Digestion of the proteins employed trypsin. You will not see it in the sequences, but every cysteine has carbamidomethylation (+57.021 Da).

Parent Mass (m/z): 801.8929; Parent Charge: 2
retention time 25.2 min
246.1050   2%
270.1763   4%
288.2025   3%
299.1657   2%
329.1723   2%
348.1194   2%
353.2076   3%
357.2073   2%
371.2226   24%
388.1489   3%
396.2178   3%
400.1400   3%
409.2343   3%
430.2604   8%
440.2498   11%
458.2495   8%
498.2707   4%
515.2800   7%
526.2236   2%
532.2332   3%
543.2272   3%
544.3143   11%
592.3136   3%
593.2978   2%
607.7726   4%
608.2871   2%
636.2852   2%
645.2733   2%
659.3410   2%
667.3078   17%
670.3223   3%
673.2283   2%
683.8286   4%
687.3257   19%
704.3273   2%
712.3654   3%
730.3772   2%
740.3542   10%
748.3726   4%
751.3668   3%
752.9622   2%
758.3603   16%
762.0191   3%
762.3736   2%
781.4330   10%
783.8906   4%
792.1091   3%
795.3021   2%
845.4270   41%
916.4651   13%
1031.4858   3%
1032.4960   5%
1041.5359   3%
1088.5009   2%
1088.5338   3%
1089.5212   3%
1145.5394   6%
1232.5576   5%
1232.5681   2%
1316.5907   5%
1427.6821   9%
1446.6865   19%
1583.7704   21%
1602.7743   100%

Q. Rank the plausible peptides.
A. GVLTSGGDAPGM(ox)NAAIR
Match confidence: firm
Lower-ranked matches: none

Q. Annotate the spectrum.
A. 246.11: TSG internal; 270.18: b3; 288.20: y2; 371.22: b4; 430.26: a5; 440.25: b5-18; 458.25: b5; 515.28: b6; 544.31: y5; 607.77: y13-18^2+; 667.31: y14^2+; 687.33: b8; 740.35: b9-18; 748.37: y7; 758.36: b9; 845.43: y8; 916.47: y9; 1031.49: y10; 1088.50: y11; 1145.54: y12; 1232.57: y13; 1316.59: y14-17; 1446.69: y15; 1602.77: p

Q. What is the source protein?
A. ATP-dependent 6-phosphofructokinase isozyme 1 (pfkA, P0A797, Escherichia coli), residues 6 to 22.

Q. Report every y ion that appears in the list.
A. y2, y5, y7, y8, y9, y10, y11, y12, y13, y14 and y15.